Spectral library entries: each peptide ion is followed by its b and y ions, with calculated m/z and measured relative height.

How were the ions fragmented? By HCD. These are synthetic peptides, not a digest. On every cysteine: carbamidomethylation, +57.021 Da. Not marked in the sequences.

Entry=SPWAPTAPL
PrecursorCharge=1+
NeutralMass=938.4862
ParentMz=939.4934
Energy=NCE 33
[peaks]
185.092; 0.110 (b(2)) | 229.155; 1.000 (y(2)) | 300.192; 0.350 (y(3)) | 371.171; 0.690 (b(3)) | 401.239; 0.010 (y(4)) | 442.208; 0.730 (b(4)) |
498.292; 0.450 (y(5)) | 539.261; 0.040 (b(5)) | 569.329; 0.070 (y(6)) | 640.309; 0.080 (b(6)) | 711.346; 0.130 (b(7))

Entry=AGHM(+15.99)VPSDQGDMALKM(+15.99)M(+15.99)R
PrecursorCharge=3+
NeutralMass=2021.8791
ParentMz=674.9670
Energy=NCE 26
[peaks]
266.125; 1.000 (b(3)) | 512.229; 0.400 (b(5)) | 756.336; 1.000 (y(13)(2+)) | 805.870; 0.400 (y(14)(2+)) | 879.388; 1.000 (y(15)(2+))

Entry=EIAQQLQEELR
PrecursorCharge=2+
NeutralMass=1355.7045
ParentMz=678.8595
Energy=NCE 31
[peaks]
175.119; 0.180 (y(1)) | 243.134; 0.330 (b(2)) | 288.203; 0.250 (y(2)) | 314.171; 0.060 (b(3)) | 417.246; 0.190 (y(3)) | 442.230; 0.040 (b(4)) |
458.248; 0.020 (y(7)(2+)) | 522.278; 0.040 (y(8)(2+)) | 546.288; 0.370 (y(4)) | 557.796; 0.020 (y(9)(2+)) | 570.288; 0.050 (b(5)) | 674.347; 0.710 (y(5)) |
683.372; 0.020 (b(6)) | 787.431; 0.950 (y(6)) | 915.489; 1.000 (y(7)) | 940.473; 0.010 (b(8)) | 1043.548; 0.420 (y(8)) | 1114.585; 0.860 (y(9))